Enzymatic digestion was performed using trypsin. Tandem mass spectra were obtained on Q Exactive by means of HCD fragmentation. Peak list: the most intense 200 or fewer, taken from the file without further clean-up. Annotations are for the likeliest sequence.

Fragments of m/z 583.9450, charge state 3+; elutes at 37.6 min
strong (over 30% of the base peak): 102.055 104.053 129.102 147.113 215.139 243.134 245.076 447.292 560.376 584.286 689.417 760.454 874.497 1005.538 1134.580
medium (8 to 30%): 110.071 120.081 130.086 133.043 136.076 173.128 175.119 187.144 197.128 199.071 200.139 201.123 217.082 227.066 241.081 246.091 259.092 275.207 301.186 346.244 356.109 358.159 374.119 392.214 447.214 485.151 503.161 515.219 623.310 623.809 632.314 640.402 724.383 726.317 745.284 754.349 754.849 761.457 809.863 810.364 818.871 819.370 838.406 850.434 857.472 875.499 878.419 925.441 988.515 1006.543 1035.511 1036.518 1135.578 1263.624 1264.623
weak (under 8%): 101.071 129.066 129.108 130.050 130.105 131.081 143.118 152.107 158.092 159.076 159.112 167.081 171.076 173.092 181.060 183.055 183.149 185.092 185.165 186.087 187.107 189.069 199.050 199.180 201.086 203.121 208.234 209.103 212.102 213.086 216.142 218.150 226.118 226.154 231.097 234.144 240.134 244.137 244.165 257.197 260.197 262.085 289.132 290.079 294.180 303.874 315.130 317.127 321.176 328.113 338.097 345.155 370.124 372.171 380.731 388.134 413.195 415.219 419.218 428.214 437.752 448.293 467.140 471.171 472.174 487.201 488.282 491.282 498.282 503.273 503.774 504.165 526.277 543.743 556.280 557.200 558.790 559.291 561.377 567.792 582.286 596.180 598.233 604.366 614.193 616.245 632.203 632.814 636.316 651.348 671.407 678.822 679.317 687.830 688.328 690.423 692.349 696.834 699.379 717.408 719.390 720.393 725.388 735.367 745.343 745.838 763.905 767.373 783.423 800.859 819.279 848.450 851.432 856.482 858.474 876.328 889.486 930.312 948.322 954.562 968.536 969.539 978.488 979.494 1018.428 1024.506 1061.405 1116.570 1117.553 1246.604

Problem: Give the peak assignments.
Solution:
147.113	y1
275.207	y2
346.244	y3
447.292	y4
560.376	y5
689.417	y6
760.454	y7
380.731	y7(2+)
874.497	y8
437.752	y8(2+)
1005.538	y9
503.273	y9(2+)
1134.580	y10
567.792	y10(2+)
1263.624	y11
632.314	y11(2+)
696.834	y12(2+)
754.349	y13(2+)
818.871	y14(2+)
243.134	b2
358.159	b3
487.201	b4
616.245	b5
745.284	b6
876.328	b7
1061.405	b9
129.102	y1-18
130.086	y1-17
257.197	y2-18
671.407	y6-18
856.482	y8-18
857.472	y8-17
988.515	y9-17
1116.570	y10-18
1117.553	y10-17
558.790	y10-18(2+)
1246.604	y11-17
623.310	y11-18(2+)
687.830	y12-18(2+)
745.343	y13-18(2+)
745.838	y13-17(2+)
809.863	y14-18(2+)
598.233	b5-18
215.139	a2
158.092	internal NA-28
173.092	internal TA
186.087	internal NA
200.139	internal AK
201.086	internal AE
217.082	internal ED-28
227.066	internal ED-18
231.097	internal EE-28
241.081	internal EE-18
245.076	internal ED
246.091	internal MN
259.092	internal EE
301.186	internal TAK
315.130	internal NAE
317.127	internal MNA
356.109	internal EDE-18
370.124	internal EEE-18
374.119	internal EDE
388.134	internal EEE
415.219	internal AELT
428.214	internal NAEL
503.161	internal EDEE
102.055	immonium E
104.053	immonium M
216.142	a2 iso1
244.137	b2 iso1
448.293	y4 iso1
503.774	y9(2+) iso1
504.165	internal EDEE iso1
559.291	y10-18(2+) iso1
561.377	y5 iso1
623.809	y11-18(2+) iso1
632.814	y11(2+) iso1
688.328	y12-18(2+) iso1
690.423	y6 iso1
754.849	y13(2+) iso1
761.457	y7 iso1
810.364	y14-18(2+) iso1
819.370	y14(2+) iso1
858.474	y8-17 iso1
875.499	y8 iso1
1006.543	y9 iso1
1135.578	y10 iso1
1264.623	y11 iso1

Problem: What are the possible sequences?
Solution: LEDEEEMNAELTAKK
Reliability: confident

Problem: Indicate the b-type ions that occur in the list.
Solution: b2, b3, b4, b5, b6, b7 and b9.

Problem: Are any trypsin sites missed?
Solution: 1 skipped, after K14.

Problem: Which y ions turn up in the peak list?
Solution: y1, y2, y3, y4, y5, y6, y7, y8, y9, y10, y11, y12, y13 and y14.